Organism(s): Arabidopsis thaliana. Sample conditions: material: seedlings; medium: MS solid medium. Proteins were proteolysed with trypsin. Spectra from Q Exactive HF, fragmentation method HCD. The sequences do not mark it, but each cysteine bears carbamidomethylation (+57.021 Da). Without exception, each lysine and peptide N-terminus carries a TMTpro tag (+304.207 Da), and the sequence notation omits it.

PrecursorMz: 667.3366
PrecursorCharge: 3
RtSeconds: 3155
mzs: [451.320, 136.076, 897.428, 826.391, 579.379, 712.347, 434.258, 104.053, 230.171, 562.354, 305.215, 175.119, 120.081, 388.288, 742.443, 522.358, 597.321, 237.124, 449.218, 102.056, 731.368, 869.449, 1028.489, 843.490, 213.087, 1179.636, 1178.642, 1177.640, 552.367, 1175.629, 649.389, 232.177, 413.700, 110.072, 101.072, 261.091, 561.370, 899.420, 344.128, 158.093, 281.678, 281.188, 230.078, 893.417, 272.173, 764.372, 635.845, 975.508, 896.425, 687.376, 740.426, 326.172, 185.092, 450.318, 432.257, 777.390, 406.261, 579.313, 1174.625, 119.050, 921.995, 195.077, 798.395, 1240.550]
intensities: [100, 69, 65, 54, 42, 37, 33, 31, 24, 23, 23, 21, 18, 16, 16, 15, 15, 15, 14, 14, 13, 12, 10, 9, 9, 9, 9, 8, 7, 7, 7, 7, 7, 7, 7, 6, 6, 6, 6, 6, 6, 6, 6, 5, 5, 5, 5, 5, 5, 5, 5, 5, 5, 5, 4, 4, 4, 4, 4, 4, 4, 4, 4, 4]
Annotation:
- y1 +K, 451.320
- y2 +Q, 579.379
- y3 +Y, 742.443
- y4 +T, 843.490
- b1 +E, 434.258
- b2 +Y, 597.321
- b3 +D, 712.347
- b4 +N, 826.391
- b5 +A, 897.428
- y2-H2O, 561.370
- y2-NH3, 562.354
- y2-NH3^2, 281.678
- b2-H2O, 579.313
- b8-H2O, 1240.550
- a1, 406.261
- a4, 798.395
- int(DN), 230.078
- int(ME), 261.091
- imm(Q), 101.072
- imm(E), 102.056
- imm(M), 104.053
- imm(Y), 136.076
- tag ion, 305.215
Shortlist:
- EYDNAMETYQK, 0.99
Modifications: only the fixed ones
Elemental formula: C75[13C]14H136N16[15N]4O29S
Monoisotopic mass: 1998.9854 Da
Precursor mass error: +1.3 ppm
Bond coverage: 9 of 10